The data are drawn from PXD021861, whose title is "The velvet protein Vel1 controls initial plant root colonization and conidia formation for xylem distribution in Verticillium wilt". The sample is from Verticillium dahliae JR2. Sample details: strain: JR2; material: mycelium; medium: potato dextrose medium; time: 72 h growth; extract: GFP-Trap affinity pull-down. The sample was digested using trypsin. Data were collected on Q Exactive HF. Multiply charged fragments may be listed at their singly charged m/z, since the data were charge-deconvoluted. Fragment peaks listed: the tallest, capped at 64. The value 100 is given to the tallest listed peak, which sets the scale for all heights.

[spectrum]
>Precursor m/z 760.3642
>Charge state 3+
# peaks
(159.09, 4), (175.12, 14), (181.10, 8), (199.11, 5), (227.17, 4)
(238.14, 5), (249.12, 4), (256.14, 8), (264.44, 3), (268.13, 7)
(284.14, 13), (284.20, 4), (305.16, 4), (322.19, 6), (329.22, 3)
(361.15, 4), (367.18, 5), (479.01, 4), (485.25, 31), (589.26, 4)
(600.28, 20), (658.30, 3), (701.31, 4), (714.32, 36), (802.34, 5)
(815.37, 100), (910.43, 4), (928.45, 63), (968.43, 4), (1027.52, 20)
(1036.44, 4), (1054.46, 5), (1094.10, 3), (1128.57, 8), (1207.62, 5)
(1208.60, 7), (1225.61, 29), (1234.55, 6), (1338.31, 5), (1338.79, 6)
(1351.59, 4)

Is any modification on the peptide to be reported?
None to report.

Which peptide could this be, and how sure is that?
1. SGFSGPWTFSPTVLTNDYFR (confidence 0.99)

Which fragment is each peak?
y1: 175.12
y2: 322.19
y3: 485.25
y4: 600.28
y5: 714.32
y6: 815.37
y7: 928.45
y8: 1027.52
y9: 1128.57
y10: 1225.61
b10: 1054.46
y2-17: 305.16
y7-18: 910.43
y10-18: 1207.62
y10-17: 1208.60
b4-18: 361.15
b7-18: 701.31
b8-18: 802.34
b10-18: 1036.44
b12-18: 1234.55
int PT-18: 181.10
int PT: 199.11
int TF: 249.12
int PW-28: 256.14
int PW: 284.14
immonium W: 159.09

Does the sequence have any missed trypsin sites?
No missed cleavages.

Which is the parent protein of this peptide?
Peroxidase (VDGE_03116, A0A444RWH5), residues 262 to 281; number of other genes with the same peptide: 1.

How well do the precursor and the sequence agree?
Theoretical m/z = 760.3638, thus error = +0.6 ppm.